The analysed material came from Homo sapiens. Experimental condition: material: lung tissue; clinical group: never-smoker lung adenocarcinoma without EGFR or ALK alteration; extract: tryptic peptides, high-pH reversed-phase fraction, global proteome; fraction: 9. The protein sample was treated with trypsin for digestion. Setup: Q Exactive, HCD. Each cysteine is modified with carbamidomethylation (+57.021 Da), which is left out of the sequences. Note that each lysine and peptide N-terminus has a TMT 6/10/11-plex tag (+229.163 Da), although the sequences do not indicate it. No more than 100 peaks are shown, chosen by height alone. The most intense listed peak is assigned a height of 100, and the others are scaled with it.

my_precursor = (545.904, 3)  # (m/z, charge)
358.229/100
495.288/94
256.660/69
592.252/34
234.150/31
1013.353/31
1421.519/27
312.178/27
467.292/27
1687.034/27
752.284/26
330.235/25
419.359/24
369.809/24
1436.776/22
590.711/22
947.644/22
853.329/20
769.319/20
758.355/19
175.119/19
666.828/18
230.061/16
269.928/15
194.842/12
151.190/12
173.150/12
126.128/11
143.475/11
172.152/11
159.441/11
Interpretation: QHQCTCCQER [very high]
Modified residues: only the fixed ones; Molecular formula: C59[13C]4H103N22[15N]O22S3; Monoisotopic mass: 1634.6915 Da; Explained intensity: 49%; Source protein: Mucin-5B (MUC5B, Q9HC84); Position in protein: 5699-5708; Organism: Homo sapiens
Explained peaks: reporter ion 126.128, y1 175.119, b3^2+ 312.178, a1 330.235, b1 358.229, a2 467.292, b2 495.288, y4 592.252, y5 752.284, y6 853.329, y7 1013.353